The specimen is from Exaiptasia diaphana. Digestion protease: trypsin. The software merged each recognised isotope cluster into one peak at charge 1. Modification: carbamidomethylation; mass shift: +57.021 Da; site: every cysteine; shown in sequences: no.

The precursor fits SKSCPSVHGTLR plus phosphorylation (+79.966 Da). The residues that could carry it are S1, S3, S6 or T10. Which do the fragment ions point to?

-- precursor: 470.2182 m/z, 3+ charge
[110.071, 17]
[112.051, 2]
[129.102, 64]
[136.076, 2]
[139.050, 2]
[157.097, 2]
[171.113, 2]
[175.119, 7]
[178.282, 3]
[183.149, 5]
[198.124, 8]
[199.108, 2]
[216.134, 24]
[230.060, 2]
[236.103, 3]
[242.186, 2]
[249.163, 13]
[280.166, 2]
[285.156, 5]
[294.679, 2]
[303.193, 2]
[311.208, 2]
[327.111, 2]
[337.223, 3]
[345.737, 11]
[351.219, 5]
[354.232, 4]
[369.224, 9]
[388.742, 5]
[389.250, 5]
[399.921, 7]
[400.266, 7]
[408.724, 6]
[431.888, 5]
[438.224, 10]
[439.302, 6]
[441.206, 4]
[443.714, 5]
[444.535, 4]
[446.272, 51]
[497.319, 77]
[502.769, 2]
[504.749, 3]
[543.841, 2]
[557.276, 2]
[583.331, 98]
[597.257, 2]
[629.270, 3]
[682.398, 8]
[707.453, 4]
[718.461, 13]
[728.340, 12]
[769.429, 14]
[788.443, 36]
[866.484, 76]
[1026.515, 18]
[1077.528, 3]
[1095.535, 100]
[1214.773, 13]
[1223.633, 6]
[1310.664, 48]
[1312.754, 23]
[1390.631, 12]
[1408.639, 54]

It sits on S3: SKS(+79.97)CPSVHGTLR. The signal assigned to b_2+ at 216.134 and y_10++ at 597.257 is compatible with S3 and not with S1. Supporting ion data: y_7+ at 769.429, y_8+ at 866.484 and y_9+ at 1026.515. Fit: S3, not S6. S3 accounts for y_4+ at 446.272, y_5+ at 583.331 and y_8+ at 866.484, which T10 cannot do.

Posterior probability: 95%
Peak identities: 175.119 -> y_1+; 389.250 -> y_3+; 446.272 -> y_4+; 583.331 -> y_5+; 682.398 -> y_6+; 769.429 -> y_7+; 866.484 -> y_8+; 1026.515 -> y_9+; 597.257 -> y_10++; 441.206 -> y_11+++; 216.134 -> b_2+; 1095.535 -> y_10-H3PO4+; 1223.633 -> y_11-H3PO4+; 198.124 -> b_2-H2O+; 199.108 -> b_2-NH3+; 285.156 -> b_3-H3PO4+; 629.270 -> b_6-H3PO4+; 728.340 -> b_7-H3PO4+; 1408.639 -> p+; 110.071 -> Imm-H